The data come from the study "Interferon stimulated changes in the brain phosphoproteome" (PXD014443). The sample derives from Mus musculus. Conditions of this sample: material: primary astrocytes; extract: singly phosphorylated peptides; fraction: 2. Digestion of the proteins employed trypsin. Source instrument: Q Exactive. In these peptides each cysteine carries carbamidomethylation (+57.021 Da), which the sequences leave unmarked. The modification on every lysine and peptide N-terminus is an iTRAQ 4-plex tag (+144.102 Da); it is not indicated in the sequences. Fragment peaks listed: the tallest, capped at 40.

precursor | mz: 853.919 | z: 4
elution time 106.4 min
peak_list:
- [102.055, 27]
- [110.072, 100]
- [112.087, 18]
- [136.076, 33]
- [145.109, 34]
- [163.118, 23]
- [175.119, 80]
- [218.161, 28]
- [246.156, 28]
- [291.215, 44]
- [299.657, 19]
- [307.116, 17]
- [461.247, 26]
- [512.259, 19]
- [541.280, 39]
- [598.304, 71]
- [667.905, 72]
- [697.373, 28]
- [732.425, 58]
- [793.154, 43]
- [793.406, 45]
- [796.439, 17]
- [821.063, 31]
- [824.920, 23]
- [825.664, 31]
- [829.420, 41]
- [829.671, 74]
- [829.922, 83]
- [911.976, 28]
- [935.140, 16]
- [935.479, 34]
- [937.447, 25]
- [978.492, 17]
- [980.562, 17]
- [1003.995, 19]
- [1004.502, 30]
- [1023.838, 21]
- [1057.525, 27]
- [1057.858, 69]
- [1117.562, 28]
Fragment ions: 110.07 imm(H) | 829.92 precursor-H3PO4(4+) 13C2 | 175.12 y1 | 829.67 precursor-H3PO4(4+) 13C | 667.91 y13(2+) | 598.30 y6 | 732.43 y14(2+) | 829.42 precursor-H3PO4(4+) | 541.28 b8(2+) | 145.11 whole tag | 1004.50 y19-H3PO4(2+) 13C | 697.37 y7 | 911.98 y17(2+) | 218.16 a1 | 1117.56 y21-H3PO4(2+) | 246.16 b1 | 102.06 imm(E) | 461.25 y5 | 512.26 b3 | 1004.00 y19-H3PO4(2+) | 299.66 y6(2+) | 112.09 imm(R-NH3) | 796.44 y8 | 980.56 y10
Peptide call: THELRQGDNIS[Phospho]DDEDEVRVALVVHSGAAR
How sure: 90%
Next best: nothing close
Modified residues: phosphorylation on S11
Molecular formula: C135[13C]3H227N45[15N]O53P
Calculated monoisotopic mass: 3411.6290 Da
Explained intensity: 66%
Backbone bonds with an ion: 12 of 28
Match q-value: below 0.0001
Observed mass: 3411.647 Da
Stretches of unproven order: H2-E3, L4-D8, N9-D12, D13-D15, V17-V19, A20-L21, S25-A28